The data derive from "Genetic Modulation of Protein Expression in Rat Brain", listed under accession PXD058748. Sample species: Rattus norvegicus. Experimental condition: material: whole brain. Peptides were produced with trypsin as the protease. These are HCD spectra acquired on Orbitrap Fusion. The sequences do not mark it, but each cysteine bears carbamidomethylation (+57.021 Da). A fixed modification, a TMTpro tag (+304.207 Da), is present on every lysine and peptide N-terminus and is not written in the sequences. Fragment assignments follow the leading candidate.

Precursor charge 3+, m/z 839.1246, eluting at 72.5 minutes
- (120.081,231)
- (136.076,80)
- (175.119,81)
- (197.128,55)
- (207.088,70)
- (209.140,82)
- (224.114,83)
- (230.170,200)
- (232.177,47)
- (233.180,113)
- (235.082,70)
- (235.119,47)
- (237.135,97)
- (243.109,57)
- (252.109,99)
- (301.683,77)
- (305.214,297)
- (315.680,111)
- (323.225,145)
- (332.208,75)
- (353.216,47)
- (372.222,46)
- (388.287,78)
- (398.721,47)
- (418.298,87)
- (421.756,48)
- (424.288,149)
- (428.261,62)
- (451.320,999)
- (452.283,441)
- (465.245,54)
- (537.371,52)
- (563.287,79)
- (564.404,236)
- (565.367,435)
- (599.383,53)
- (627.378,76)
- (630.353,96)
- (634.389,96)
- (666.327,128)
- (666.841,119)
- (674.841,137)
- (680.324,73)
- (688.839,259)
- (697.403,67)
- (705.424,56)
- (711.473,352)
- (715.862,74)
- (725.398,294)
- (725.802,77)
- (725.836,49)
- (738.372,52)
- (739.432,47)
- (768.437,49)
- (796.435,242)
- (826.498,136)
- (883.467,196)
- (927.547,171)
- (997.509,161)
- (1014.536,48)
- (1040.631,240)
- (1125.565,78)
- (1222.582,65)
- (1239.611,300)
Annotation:
  451.320 y1
  564.404 y2
  711.473 y3
  826.498 y4
  927.547 y5
  1040.631 y6
  452.283 b1
  565.367 b2
  725.398 b3
  796.435 b4
  883.467 b5
  997.509 b6
  1125.565 b7
  1239.611 b8
  688.839 b9^2
  738.372 b10^2
  1222.582 b8-NH3
  680.324 b9-NH3^2
  424.288 a1
  537.371 a2
  697.403 a3
  768.437 a4
  209.140 int HV-CO
  224.114 int NH-CO
  237.135 int HV
  243.109 int NQ
  252.109 int NH
  120.081 Imm-F
  305.214 intact tag
Top candidate: FICASNQNHVLTDFIK
Confidence in the match: secure
PTMs: only the fixed ones
Formula: C101[13C]14H181N25[15N]4O31S
Mass error: -1.2 ppm
Cleavages seen: 15 of 15
Neutral mass: 2514.352 Da
Order not shown by the fragments: none